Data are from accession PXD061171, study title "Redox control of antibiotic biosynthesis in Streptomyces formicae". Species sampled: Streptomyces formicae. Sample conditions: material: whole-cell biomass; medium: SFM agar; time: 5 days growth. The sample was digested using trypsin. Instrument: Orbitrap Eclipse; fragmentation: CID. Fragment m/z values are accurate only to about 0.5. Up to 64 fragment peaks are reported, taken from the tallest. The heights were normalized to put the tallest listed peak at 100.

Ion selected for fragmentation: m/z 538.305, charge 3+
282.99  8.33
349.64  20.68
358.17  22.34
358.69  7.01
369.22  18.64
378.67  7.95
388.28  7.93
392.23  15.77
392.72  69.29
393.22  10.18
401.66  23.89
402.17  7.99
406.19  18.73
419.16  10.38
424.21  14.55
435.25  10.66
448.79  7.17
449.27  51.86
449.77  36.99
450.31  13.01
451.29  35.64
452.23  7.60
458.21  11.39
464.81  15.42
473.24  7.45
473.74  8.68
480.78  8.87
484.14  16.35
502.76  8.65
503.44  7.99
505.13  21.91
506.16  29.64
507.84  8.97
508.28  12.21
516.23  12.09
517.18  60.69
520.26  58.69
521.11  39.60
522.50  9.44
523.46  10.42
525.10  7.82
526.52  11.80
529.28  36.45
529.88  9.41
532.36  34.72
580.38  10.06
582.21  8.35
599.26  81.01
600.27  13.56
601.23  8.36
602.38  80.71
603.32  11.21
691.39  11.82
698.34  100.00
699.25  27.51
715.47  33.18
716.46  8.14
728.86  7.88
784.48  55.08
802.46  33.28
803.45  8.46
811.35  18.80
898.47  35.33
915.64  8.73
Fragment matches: y3 +HGR = 369.22 | y4 +D = 484.14 | y5 +D = 599.26 | y6 +V = 698.34 | y6^2 = 349.64 | y7 +L = 811.35 | y7^2 = 406.19 | y8 +S = 898.47 | y8^2 = 449.77 | b1 +[+304.2071]-S = 392.23 | b3 +PL = 602.38 | b4 +L = 715.47 | b5 +S = 802.46 | b6 +L = 915.64 | b6^2 = 458.21 | b7^2 +V = 508.28 | b10^2 +DDH = 691.39 | y5-NH3 = 582.21 | b5-H2O = 784.48 | prec-H2O^3 = 532.36 | y5+i = 600.27 | b3+i = 603.32 | y6+i = 699.25 | b4+i = 716.46 | b5+i = 803.45
Candidate: [+304.2071]-SPLLSLVDDHGR
Est. probability: 99%
Intensity explained: 50%
Bond coverage: 9 of 11
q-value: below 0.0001
Source protein: Putative ATP-binding protein (KY5_5277c, A0A291QFS6)
Location: 37-48
Protein's organism: Streptomyces formicae